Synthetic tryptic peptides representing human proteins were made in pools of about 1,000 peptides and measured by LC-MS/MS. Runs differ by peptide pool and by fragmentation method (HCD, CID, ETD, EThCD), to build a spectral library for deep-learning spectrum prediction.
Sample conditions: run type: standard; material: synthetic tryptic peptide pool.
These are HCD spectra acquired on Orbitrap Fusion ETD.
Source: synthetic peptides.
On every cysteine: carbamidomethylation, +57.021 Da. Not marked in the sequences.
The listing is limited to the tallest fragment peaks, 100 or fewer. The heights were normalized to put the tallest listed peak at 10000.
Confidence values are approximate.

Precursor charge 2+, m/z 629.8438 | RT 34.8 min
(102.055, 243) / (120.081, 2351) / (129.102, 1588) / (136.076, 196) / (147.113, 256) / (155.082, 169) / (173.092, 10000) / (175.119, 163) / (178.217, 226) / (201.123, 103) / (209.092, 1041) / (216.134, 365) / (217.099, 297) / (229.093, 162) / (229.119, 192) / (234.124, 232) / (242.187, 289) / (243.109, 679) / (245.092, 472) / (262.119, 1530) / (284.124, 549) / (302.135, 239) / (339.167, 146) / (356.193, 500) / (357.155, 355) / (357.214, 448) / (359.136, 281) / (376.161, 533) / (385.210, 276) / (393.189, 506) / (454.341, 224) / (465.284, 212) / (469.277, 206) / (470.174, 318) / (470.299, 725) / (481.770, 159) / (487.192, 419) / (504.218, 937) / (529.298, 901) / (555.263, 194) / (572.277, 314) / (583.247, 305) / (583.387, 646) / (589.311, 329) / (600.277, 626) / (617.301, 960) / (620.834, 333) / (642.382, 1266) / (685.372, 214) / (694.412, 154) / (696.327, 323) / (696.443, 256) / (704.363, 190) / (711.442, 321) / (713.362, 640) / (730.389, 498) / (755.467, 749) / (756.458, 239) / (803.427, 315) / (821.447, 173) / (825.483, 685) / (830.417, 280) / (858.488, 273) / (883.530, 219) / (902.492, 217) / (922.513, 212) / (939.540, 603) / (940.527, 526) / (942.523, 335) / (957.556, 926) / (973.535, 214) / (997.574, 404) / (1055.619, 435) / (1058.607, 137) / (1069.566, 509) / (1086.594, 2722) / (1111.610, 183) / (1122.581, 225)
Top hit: FNNQILKVEPG
Confidence: very strong
Modified residues: none
Formula: C57H91N15O17
Calculated mass: 1257.6717 Da
Mass error: +1.0 ppm
Bonds covered: 9 of 10
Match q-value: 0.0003
Precursor neutral mass: 1257.673 Da
Explained peaks: 102.06 imm(E), 120.08 imm(F), 155.08 y2-H2O, 173.09 y2, 201.12 int VE-CO, 229.09 int NN, 229.12 int VE, 234.12 a2, 242.19 int LK, 243.11 int NQ, 245.09 b2-NH3, 262.12 b2, 284.12 y3-H2O, 302.14 y3, 356.19 int NQI, 357.16 int NNQ, 357.21 int KVE, 359.14 b3-NH3, 376.16 b3, 454.34 int ILKV, 469.28 int NQIL, 470.30 int LKVE, 487.19 b4-NH3, 504.22 b4, 529.30 y5, 589.31 a5, 600.28 b5-NH3, 617.30 b5, 620.83 prec-H2O 2+, 642.38 y6, 713.36 b6-NH3, 730.39 b6, 755.47 y7, 756.46 y7 M+1, 858.49 b7, 883.53 y8, 939.54 b8-H2O, 940.53 b8-NH3, 957.56 b8, 997.57 y9, 1058.61 a9, 1069.57 b9-NH3, 1086.59 b9, 1111.61 y10